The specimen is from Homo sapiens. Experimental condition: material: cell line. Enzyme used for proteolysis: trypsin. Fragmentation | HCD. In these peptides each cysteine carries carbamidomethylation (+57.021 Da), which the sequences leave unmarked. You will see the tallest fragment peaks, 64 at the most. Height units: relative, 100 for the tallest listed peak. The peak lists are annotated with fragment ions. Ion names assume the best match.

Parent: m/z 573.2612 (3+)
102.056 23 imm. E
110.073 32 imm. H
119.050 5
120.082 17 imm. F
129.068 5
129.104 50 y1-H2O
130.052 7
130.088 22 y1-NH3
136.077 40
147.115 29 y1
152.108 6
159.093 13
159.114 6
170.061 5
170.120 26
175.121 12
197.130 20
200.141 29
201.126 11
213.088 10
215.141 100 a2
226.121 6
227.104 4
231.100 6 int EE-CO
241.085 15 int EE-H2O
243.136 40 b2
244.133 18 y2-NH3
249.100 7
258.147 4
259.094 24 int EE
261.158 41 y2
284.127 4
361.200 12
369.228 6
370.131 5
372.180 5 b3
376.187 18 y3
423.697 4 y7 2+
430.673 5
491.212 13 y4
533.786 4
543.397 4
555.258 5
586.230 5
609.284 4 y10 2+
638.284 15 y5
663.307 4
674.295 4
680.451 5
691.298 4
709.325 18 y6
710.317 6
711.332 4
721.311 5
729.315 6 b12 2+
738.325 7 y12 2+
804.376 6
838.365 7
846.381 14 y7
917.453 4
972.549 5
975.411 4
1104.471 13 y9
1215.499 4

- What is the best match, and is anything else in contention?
  LEEEIEEHAFDDNK
Match confidence: very strong, 99%
Alternative assignments: none in contention